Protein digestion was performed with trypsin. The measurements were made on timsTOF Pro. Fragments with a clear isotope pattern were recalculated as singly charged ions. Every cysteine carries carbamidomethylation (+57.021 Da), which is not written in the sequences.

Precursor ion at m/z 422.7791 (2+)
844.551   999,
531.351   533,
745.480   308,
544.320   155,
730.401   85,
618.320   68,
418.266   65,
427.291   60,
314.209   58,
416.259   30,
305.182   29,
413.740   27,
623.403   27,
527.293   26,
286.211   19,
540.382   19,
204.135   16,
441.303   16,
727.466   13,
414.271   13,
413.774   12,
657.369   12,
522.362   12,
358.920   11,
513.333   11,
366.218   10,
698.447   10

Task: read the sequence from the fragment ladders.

For precursor m/z 422.7791 and charge 2+: neutral mass 843.544 Da.

y ladder (C-terminus first), start = water + proton (19.018):
y2 204.135: +185.117 = a gap consistent with G + K
y3 305.182: +101.047 = T
y4 418.266: +113.084 = L/I
y5 531.351: +113.085 = L/I
y 745.480: +214.129 = a gap consistent with L/I + T
From the final y ion to the full peptide (MH+): 99.07 = V

Take a proton (1.007) as the start and read the b series from the N-terminus:
b 314.209: +313.202 = residues left unassigned
b 427.291: +113.082 = L/I
b 540.382: +113.091 = L/I
b 698.447: +158.065 = a gap consistent with A + S, or G + T
What remains between the final b ion and the whole peptide (MH+, less water)? 128.09 = K

The complement of y 204.135 lies 57.02 from b 698.447: G

That gives V[214.129]LLTGK; these steps do not settle the rest. L stands for leucine or isoleucine, which have the same mass.

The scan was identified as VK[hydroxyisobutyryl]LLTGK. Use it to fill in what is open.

214.129: K[hydroxyisobutyryl], 214.132 by calculation
Whole peptide: calculated 843.543 Da, measured 843.544.

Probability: 90%
Fragment matches: 204.14 = y2; 305.18 = y3; 418.27 = y4; 531.35 = y5; 745.48 = y6; 314.21 = b2; 427.29 = b3; 540.38 = b4; 698.45 = b6; 727.47 = y6-H2O; 522.36 = b4-H2O; 286.21 = a2; 413.77 = precursor-H2O++; 414.27 = precursor-NH3++; 844.55 = precursor